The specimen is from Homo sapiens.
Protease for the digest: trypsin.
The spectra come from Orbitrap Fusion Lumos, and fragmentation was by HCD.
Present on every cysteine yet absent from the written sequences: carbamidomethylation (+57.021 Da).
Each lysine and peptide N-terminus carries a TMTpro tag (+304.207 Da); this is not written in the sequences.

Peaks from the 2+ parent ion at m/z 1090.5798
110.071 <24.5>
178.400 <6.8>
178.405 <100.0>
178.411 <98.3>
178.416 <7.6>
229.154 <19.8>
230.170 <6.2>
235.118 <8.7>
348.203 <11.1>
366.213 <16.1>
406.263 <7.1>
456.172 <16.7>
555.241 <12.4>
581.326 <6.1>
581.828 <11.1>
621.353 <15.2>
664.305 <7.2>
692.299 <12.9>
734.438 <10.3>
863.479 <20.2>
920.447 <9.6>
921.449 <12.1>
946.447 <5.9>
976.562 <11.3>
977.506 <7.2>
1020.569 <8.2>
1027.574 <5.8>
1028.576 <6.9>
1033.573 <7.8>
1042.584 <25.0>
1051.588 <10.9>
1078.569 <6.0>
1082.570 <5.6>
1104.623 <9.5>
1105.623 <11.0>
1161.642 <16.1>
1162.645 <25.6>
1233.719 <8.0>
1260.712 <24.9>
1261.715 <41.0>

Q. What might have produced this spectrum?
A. TTNIELQGVPNDEVHPL
Reliability: confident
Alternative assignments: none

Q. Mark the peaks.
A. 110.071 -> immonium H, 229.154 -> y2, 348.203 -> y3-H2O, 366.213 -> y3, 406.263 -> b1, 456.172 -> internal-PNDE, 555.241 -> internal-PNDEV, 621.353 -> b3, 692.299 -> internal-PNDEVH, 734.438 -> b4, 863.479 -> b5, 920.447 -> y8, 976.562 -> b6, 1104.623 -> b7, 1105.623 -> b7+i, 1161.642 -> b8, 1260.712 -> b9

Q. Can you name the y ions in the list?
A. y2, y3 and y8.